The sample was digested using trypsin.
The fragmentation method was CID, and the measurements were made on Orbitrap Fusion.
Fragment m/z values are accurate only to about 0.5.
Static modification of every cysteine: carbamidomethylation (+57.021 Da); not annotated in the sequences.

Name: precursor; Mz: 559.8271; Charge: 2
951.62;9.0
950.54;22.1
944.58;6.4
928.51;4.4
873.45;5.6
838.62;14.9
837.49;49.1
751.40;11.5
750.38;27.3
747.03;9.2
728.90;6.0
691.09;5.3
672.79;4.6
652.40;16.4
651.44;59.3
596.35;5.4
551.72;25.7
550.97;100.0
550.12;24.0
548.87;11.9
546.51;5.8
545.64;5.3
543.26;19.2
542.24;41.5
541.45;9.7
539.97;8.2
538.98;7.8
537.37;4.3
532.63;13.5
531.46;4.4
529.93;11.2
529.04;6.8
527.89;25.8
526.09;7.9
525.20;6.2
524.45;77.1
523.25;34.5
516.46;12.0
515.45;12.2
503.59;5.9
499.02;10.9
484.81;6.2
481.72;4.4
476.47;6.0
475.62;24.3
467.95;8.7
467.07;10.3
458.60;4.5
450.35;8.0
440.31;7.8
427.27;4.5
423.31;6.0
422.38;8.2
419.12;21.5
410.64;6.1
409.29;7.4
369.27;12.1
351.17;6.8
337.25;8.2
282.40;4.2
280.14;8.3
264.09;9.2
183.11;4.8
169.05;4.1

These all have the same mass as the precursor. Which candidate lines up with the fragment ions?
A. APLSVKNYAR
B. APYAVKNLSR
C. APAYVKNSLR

A.

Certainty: 99%
Ions assigned: 550.97 [precursor-H2O 2+], 524.45 [y9 2+], 651.44 [y5], 837.49 [y7], 523.25 [y4], 750.38 [y6], 950.54 [y8], 652.40 [y5 13C], 838.62 [y7 13C], 515.45 [y9-H2O 2+], 369.27 [b4], 751.40 [y6 13C], 264.09 [b3-H2O], 951.62 [y8 13C], 450.35 [b5-H2O], 440.31 [a5], 409.29 [y3], 351.17 [b4-H2O], 944.58 [b9], 873.45 [b8], 596.35 [b6], 169.05 [b2]